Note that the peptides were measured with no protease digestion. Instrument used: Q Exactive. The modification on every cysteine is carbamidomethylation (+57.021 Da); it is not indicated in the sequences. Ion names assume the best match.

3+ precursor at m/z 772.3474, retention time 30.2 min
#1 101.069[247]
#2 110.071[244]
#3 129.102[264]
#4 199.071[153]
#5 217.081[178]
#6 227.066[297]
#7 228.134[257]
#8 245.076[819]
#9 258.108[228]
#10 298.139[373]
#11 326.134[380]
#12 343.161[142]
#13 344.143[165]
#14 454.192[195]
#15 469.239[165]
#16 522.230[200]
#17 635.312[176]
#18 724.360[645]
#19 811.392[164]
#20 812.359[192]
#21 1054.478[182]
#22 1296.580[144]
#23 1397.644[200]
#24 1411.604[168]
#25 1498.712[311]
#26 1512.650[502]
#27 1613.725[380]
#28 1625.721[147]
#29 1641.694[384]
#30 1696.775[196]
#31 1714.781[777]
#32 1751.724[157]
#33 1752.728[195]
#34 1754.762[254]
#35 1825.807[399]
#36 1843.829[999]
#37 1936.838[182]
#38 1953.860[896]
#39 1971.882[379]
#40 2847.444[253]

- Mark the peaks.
  y(4) = 469.239 | y(7) = 724.360 | y(8) = 811.392 | y(10) = 1054.478 | y(14) = 1498.712 | y(15) = 1613.725 | y(16) = 1714.781 | y(17) = 1843.829 | y(18) = 1971.882 | b(2) = 245.076 | b(3) = 344.143 | y(16)-H2O = 1696.775 | y(17)-H2O = 1825.807 | y(18)-H2O = 1953.860 | b(2)-H2O = 227.066 | b(3)-H2O = 326.134 | b(4)-H2O = 454.192 | a(2) = 217.081 | internal-VQ = 228.134 | internal-QE = 258.108 | internal-DVQ = 343.161 | internal-PASHE = 522.230 | internal-PASHEI = 635.312 | imm. H = 110.071

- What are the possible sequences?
  EDVQETDTSQKDQSPASHEIA
Confidence in the match: high, 99%

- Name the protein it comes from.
  Alpha-1-antitrypsin 1-1 (Serpina1a, P07758), residues 25 to 45 (not unique: other genes encoding it, 4).